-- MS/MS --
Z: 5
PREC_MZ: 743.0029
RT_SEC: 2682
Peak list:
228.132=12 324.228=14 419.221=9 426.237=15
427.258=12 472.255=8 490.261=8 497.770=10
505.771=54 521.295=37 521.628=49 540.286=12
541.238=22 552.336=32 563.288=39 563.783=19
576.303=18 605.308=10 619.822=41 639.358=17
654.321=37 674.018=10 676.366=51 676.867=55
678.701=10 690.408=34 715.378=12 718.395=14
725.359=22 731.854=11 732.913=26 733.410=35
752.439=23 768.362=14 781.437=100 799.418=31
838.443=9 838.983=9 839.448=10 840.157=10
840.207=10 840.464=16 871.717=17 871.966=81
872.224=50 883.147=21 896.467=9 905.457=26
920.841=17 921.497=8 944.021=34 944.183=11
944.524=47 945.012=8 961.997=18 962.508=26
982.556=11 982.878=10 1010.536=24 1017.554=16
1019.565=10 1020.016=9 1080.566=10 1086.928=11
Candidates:
1. NIPEWQIAIELQNKFPDLPLIIDPSHITGDRK (90%)
Precursor error: -1.4 ppm; Bonds covered: 12 of 31; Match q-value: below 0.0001; From protein: chorismate mutase (aroF, A0AAC9D037); Location: 178-209; Observed mass: 3709.978 Da
Fragment matches:
228.132  b2
324.228  int. LPL
505.771  y9++
521.295  y14+++
521.628  y14+++ M+1
541.238  int. PEWQ
552.336  int. PLIID
563.288  y10++
576.303  y5
619.822  y11++
654.321  int. PEWQI
676.366  y12++
676.867  y12++ M+1
678.701  y18+++
725.359  int. PEWQIA
732.913  y13++
733.410  y13++ M+1
768.362  b6
781.437  y14++
839.448  b14++
896.467  y8-NH3
944.021  y17++
944.183  y25+++
944.524  y17++ M+1
1010.536  y9
1017.554  y18++

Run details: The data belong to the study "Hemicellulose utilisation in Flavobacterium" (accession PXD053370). The analysed material came from Flavobacterium sp. F52. The protein sample was treated with trypsin for digestion. Source instrument: Orbitrap Fusion.